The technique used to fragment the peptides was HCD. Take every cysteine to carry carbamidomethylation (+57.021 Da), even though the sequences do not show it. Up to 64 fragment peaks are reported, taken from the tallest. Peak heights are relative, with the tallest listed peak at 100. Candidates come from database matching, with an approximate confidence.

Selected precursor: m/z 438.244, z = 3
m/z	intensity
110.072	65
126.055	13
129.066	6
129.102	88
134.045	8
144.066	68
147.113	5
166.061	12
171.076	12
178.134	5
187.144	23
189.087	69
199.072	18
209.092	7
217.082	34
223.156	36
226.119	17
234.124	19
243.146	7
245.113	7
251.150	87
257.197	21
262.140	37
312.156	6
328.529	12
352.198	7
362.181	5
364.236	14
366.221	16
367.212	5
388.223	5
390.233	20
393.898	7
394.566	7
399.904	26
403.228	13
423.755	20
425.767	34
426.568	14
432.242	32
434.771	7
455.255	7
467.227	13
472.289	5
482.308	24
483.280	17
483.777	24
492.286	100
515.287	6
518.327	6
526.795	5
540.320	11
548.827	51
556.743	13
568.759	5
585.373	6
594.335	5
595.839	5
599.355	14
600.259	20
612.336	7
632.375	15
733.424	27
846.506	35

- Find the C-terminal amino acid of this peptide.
  Aspartate, i.e. D.

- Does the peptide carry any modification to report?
  No, nothing to report.

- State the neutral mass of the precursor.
  (m/z − 1.00728) × 3 = 1311.710 Da.

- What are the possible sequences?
  DTLHLTNKKKD, 99%

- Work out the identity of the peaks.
  492.286  y8++
251.150  y4-NH3++
189.087  a2
110.072  imm H
548.827  y9++
262.140  y2
846.506  y7
217.082  b2
432.242  precursor-H2O+++
733.424  y6
399.904  y10+++
483.777  y8-NH3++
257.197  int. KK
390.233  y3
423.755  y7++
199.072  b2-H2O
483.280  y8-H2O++
366.221  y9+++
632.375  y5
599.355  y10++
364.236  int. LHL
467.227  b4
328.529  y8+++
540.320  y9-NH3++
134.045  y1
245.113  y2-NH3
352.198  int. TLH
243.146  int. NK
518.327  y4
312.156  b3-H2O
367.212  y6++
472.289  int. TNKK